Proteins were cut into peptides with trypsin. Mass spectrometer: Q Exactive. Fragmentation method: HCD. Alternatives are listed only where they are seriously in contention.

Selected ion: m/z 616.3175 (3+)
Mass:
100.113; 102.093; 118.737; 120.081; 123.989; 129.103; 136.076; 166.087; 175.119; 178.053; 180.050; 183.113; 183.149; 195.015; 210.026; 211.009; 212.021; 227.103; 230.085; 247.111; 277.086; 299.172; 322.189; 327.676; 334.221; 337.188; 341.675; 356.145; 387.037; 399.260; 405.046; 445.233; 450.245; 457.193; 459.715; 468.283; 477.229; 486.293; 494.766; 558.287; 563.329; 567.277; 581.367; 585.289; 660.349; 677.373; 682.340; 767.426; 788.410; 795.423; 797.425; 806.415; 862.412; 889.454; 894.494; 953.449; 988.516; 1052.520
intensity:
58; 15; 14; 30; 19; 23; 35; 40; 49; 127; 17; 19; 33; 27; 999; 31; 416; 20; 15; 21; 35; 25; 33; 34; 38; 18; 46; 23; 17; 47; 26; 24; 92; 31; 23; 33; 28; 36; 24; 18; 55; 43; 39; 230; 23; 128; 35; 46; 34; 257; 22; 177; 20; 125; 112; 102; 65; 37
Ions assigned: 175.119 [y1], 322.189 [y2], 450.245 [y3], 563.329 [y4], 677.373 [y5], 806.415 [y6], 953.449 [y7], 477.229 [y7++], 1052.520 [y8], 585.289 [b5], 682.340 [b6], 341.675 [b6++], 795.423 [b7], 894.494 [b8], 660.349 [y5-NH3], 788.410 [y6-H2O], 889.454 [y7-CH4SO], 445.233 [y7-CH4SO++], 988.516 [y8-CH4SO], 337.188 [b3-H2O], 567.277 [b5-H2O], 767.426 [a7], 356.145 [PEE internal], 457.193 [PEET internal], 120.081 [imm. F]
Top hit: KPEETPIVM(+15.99)ENIQFR (secure)
Explained intensity: 44%; Cleavages seen: 10 of 14; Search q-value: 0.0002; Precursor neutral mass: 1845.931 Da